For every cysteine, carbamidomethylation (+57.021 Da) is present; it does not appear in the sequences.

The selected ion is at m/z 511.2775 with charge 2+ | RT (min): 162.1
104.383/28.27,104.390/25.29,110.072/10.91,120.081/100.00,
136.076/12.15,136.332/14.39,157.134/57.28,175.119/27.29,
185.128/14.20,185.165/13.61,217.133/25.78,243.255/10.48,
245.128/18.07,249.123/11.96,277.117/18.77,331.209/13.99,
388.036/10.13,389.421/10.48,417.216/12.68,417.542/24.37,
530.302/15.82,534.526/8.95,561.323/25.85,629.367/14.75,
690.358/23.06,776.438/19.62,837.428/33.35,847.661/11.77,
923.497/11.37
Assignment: AIFEVMGVR
Match confidence: high
Monoisotopic mass: 1020.5426 Da
Error: -2.1 ppm
Bond coverage: 5 of 8
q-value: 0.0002
Precursor neutral mass: 1020.540 Da
Stretches of unproven order: A1-I2, V5-M6, G7-V8
Peak labels:
ion	m/z
imm. F	120.08
a2	157.13
y1	175.12
b2	185.13
internal FE-CO	249.12
internal FE	277.12
y3	331.21
y5	561.32
y6	690.36
y7	837.43

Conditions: Derived from Bordetella bronchiseptica. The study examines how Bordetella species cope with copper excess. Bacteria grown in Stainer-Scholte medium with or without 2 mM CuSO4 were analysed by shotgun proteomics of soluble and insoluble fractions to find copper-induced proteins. Protein digestion was performed with trypsin. The data come from Q Exactive.